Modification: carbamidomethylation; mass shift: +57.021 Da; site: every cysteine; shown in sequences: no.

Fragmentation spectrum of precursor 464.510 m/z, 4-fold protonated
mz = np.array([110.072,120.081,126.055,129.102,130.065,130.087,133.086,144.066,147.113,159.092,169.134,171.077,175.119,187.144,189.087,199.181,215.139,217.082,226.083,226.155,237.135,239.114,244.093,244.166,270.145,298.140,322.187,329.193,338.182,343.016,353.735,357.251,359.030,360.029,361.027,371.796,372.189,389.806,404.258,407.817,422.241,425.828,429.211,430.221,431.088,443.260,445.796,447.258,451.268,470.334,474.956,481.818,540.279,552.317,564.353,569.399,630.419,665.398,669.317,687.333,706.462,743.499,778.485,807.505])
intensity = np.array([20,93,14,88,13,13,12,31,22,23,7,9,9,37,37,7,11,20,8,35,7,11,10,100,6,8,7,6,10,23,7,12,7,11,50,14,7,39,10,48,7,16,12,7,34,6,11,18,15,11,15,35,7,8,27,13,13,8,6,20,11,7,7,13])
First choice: (carb)-LMRNEFTITHVLIPK
Confidence: 99%
Next best: n/a
Modifications: carbamylation on the N-terminus
Theoretical neutral mass: 1854.0186 Da
Bonds covered: 7 of 14
From protein: STAM-binding protein (STAMBP, O95630)
Location: 289-303
Taxon: Homo sapiens
Measured neutral mass: 1854.011 Da
Peak assignments:
110.072,imm. H
120.081,imm. F
129.102,a1
130.087,y1-NH3
147.113,y1
226.155,y2-H2O
244.166,y2
338.182,int THV
353.735,y6(2+)
357.251,y3
404.258,y7(2+)
451.268,int ITHV
470.334,y4
569.399,y5
669.317,b5-H2O
706.462,y6
807.505,y7

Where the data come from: The origin of the sample is Homo sapiens. The peptides result from digestion with trypsin. These are HCD spectra.